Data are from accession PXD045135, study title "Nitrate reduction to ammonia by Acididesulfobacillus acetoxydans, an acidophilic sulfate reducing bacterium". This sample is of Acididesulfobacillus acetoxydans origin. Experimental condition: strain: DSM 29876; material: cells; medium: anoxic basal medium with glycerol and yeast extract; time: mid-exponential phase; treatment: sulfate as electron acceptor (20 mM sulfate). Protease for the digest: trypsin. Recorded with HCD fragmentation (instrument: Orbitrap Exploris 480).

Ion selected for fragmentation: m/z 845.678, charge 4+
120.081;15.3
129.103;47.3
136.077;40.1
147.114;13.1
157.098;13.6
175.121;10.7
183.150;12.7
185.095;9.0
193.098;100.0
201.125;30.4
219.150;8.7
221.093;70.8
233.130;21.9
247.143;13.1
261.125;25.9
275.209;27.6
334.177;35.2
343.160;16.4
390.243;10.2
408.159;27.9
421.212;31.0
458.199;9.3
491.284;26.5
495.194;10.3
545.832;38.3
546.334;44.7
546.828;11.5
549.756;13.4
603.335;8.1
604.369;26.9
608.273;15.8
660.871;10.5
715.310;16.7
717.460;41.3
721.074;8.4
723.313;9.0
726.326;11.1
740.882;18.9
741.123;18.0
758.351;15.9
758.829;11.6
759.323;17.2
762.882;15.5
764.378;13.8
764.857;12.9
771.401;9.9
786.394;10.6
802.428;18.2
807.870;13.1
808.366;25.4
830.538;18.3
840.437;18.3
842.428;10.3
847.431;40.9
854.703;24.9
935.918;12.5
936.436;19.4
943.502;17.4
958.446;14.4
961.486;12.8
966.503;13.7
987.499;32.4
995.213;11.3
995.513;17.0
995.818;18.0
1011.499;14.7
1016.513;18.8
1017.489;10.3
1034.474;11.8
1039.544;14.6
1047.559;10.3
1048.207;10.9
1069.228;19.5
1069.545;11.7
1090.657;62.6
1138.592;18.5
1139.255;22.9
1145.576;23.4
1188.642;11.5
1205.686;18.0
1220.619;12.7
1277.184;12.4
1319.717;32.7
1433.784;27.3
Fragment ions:
| m/z | ion |
|---|---|
| 129.103 | y1-H2O |
| 136.077 | imm Y |
| 147.114 | y1 |
| 193.098 | a2 |
| 221.093 | b2 |
| 275.209 | y2 |
| 334.177 | b3 |
| 343.160 | int LND |
| 390.243 | int YIL |
| 408.159 | int PYM(ox) |
| 421.212 | b4 |
| 491.284 | y4 |
| 495.194 | int SPYM(ox) |
| 545.832 | y9^2 |
| 546.334 | y9^2 iso1 |
| 604.369 | y5 |
| 717.460 | y6 |
| 830.538 | y7 |
| 1090.657 | y9 |
| 1188.642 | y10-NH3 |
| 1205.686 | y10 |
| 1319.717 | y11 |
Candidate sequences:
1. GYISPYM(ox)ITDTDKM(ox)EAVLNDPYILITDKK (90%)
Calculated mass: 3378.6615 Da
Intensity explained: 43%
Backbone bonds with an ion: 12 of 28
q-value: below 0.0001
Organism: Acididesulfobacillus acetoxydans
Neutral mass: 3378.683 Da
Residues whose order the peaks leave open: G1-Y2, P5-L18, P21-Y22, T26-D27